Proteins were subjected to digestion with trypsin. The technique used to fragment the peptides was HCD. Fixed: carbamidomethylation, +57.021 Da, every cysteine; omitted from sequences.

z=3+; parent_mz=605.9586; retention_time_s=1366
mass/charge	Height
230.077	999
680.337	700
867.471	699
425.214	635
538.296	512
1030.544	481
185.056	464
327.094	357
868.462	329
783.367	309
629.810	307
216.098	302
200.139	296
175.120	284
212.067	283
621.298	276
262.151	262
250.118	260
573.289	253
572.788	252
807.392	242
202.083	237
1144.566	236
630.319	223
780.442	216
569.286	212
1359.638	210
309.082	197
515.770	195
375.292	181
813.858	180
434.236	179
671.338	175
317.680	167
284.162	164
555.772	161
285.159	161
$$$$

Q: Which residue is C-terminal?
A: Arginine, i.e. R.

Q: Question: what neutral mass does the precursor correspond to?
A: Neutral mass: 1814.854 Da; formula: (m/z − 1.00728) × 3.

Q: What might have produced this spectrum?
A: DNNLTNNYSNKIYSR, firm, 99%

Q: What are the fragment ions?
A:
* 175.12 = y1
* 202.08 = a2
* 212.07 = b2-H2O
* 216.10 = int TN
* 230.08 = b2
* 262.15 = y2
* 327.09 = b3-NH3
* 425.21 = y3
* 434.24 = y7^2
* 515.77 = y8^2
* 538.30 = y4
* 572.79 = y9^2
* 573.29 = y9^2 iso1
* 621.30 = y10-NH3^2
* 629.81 = y10^2
* 671.34 = y11-H2O^2
* 680.34 = y11^2
* 780.44 = y6
* 867.47 = y7
* 1030.54 = y8
* 1144.57 = y9

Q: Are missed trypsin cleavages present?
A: n = 1; after K11.

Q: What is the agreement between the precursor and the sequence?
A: Error -0.4 ppm vs. calculated m/z 605.9589.

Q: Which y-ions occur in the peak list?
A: y1, y2, y3, y4, y6, y7, y8, y9, y10 and y11.

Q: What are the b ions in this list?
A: b2.